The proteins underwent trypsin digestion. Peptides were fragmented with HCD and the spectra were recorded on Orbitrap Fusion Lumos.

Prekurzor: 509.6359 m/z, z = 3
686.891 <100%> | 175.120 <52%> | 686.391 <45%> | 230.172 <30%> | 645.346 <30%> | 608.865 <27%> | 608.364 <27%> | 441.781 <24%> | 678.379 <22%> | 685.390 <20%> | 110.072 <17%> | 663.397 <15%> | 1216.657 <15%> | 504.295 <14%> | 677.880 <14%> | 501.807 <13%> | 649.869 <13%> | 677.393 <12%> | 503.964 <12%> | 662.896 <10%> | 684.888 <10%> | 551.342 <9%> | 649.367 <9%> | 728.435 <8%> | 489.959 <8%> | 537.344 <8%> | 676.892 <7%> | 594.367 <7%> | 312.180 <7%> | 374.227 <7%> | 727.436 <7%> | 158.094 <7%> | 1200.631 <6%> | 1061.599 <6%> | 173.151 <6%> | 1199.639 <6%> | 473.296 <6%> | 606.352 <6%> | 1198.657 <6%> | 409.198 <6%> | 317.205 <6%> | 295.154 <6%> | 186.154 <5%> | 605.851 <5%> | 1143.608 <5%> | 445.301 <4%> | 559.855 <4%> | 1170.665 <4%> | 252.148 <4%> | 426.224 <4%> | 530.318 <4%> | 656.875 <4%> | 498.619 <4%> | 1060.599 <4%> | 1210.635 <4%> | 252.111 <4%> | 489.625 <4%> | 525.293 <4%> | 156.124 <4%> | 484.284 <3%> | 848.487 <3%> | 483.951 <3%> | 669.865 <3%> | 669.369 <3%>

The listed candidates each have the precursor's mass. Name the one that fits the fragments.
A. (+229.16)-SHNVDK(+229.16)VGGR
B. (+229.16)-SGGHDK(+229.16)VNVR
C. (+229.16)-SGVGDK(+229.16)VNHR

Best fit: C

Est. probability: 99%
Fragment annotation: 110.072 immonium H, 158.094 y1-NH3, 175.120 y1, 230.172 whole tag, 295.154 y2-NH3, 312.180 y2, 317.205 b1, 374.227 b2, 409.198 y3-NH3, 426.224 y3, 441.781 y5²⁺, 445.301 a3, 473.296 b3, 501.807 b6²⁺, 503.964 prec-NH3³⁺, 504.295 prec-NH3³⁺ isotope, 525.293 y4, 530.318 b4, 551.342 b7²⁺, 605.851 y9²⁺, 606.352 y9²⁺ isotope, 608.364 b8²⁺, 608.865 b8²⁺ isotope, 645.346 b5, 676.892 b9²⁺, 677.393 b9²⁺ isotope